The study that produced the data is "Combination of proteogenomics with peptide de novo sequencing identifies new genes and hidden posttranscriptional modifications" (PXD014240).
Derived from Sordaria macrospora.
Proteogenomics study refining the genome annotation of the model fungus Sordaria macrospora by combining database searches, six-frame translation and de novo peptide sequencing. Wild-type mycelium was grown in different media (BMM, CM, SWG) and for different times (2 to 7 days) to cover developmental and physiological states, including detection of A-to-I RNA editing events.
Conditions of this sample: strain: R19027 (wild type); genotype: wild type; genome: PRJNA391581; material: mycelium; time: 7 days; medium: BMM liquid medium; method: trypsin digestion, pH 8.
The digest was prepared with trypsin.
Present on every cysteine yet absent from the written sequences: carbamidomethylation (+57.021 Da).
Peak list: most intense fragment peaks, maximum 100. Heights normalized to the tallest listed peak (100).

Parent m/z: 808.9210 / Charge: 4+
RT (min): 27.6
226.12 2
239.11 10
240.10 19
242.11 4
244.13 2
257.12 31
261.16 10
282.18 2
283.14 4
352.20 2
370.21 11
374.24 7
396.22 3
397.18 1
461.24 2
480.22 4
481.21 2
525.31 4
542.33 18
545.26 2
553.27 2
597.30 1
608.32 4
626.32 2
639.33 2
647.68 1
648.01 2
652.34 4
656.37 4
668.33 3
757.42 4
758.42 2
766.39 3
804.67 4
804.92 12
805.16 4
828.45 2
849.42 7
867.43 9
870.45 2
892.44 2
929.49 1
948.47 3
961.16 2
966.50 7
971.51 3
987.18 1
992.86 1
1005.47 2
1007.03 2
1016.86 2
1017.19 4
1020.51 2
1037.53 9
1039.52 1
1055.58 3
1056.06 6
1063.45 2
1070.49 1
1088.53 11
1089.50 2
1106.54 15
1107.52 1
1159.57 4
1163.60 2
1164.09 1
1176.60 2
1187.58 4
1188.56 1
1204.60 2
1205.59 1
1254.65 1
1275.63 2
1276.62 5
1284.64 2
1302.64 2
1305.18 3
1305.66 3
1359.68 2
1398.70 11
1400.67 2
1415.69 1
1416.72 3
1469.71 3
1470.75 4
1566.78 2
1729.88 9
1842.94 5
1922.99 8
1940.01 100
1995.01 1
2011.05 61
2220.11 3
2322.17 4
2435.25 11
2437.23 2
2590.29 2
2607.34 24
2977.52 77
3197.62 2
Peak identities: 261.16 [y2 +NK], 374.24 [y3 +L], 542.33 [y5 +PA], 656.37 [y6 +N], 757.42 [y7 +T], 828.45 [y8 +A], 1415.69 [y14], 1729.88 [y17 +GTR], 1842.94 [y18 +I], 1940.01 [y19 +P], 2011.05 [y20 +A], 1055.58 [y21++ +V], 2607.34 [y26], 992.86 [y30+++], 257.12 [b3 +QGA], 626.32 [b7], 244.13 [y2-NH3], 525.31 [y5-NH3], 370.21 [y7-H2O++], 1398.70 [y14-NH3], 1922.99 [y19-NH3], 2435.25 [y24-H2O], 2590.29 [y26-NH3], 239.11 [b3-H2O], 240.10 [b3-NH3], 480.22 [b6-H2O], 481.21 [b6-NH3], 608.32 [b7-H2O], 1005.47 [b11-NH3], 553.27 [b12-H2O++], 1204.60 [b13-H2O], 1205.59 [b13-NH3], 1275.63 [b14-H2O], 1276.62 [b14-NH3], 804.67 [precursor-NH3++++], 242.11 [int. PGS], 282.18 [int. API], 283.14 [int. PGQ], 396.22 [int. NPAL], 397.18 [int. PGQN], 597.30 [int. PGQNTV], 804.92 [precursor-NH3++++ isotope], 805.16 [precursor-NH3++++ 2nd isotope]
First choice: QGAPGSKPGQNTVAPIGTRPSTSNTATNPALNK, 90%
Modified residues: none | Elemental formula: C135H226N44O48 | Calculated mass: 3231.6596 Da | Precursor mass error: -1.5 ppm | Bonds covered: 14 of 32 | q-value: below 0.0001 | Protein: Uncharacterized protein (SMACR_01233, A0A8S8ZNB2) | Taxon: Sordaria macrospora | Measured neutral mass: 3231.655 Da | Order not fixed by the main ion series: Q1-A3, P4-K7, P8-T12, G17-R19, P20-T25, P29-A30, N32-K33